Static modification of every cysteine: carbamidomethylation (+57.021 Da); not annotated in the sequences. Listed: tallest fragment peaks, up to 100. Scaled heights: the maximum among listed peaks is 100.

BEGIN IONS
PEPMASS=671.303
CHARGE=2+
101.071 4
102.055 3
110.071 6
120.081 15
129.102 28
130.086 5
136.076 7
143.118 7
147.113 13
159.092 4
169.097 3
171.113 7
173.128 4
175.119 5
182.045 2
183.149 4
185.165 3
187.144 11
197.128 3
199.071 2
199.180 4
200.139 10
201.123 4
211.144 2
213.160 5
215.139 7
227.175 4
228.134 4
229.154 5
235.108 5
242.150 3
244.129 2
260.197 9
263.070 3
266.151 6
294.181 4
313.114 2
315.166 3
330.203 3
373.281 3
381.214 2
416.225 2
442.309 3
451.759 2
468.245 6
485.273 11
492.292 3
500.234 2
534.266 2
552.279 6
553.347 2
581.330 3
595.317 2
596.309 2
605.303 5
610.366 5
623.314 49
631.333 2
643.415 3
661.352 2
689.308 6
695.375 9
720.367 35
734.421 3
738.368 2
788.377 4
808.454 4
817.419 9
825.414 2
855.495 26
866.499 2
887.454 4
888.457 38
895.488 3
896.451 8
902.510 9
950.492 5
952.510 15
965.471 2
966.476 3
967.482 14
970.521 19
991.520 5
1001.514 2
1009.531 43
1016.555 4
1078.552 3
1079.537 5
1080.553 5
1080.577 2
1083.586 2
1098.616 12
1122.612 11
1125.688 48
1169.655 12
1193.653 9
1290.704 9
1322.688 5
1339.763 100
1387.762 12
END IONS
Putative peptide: DM[Oxidation]ESELEGLFR [highly likely, 90%]
Mods: oxidation on M2; Chemical formula: C56H88N14O22S; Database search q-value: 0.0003; Observed mass: 1340.591 Da; Residues whose order the peaks leave open: D1-M2, S4-E5, L6-E7, G8-F10
Fragment ions:
| m/z | ion |
|---|---|
| 120.081 | imm F |
| 1079.537 | y9 |
| 950.492 | y8 |
| 175.119 | y1 |
| 734.421 | y6 |
| 263.070 | b2 |
| 102.055 | imm E |
| 492.292 | y4 |
| 199.071 | b2-CH4SO |

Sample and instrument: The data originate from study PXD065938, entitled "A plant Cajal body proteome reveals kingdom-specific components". The biological source of the sample is Nicotiana benthamiana. The sample: material: leaf nuclear fractions and isolated Cajal bodies; extract: fluorescence-activated sorted nuclei and particles, crosslink reversed; method: label-free, Orbitrap Exploris 480, top20 HCD; pooled peak list. Proteolytic enzyme: trypsin. The peak lists were processed by MaxQuant, which moves fragments of known charge to their 1+ m/z.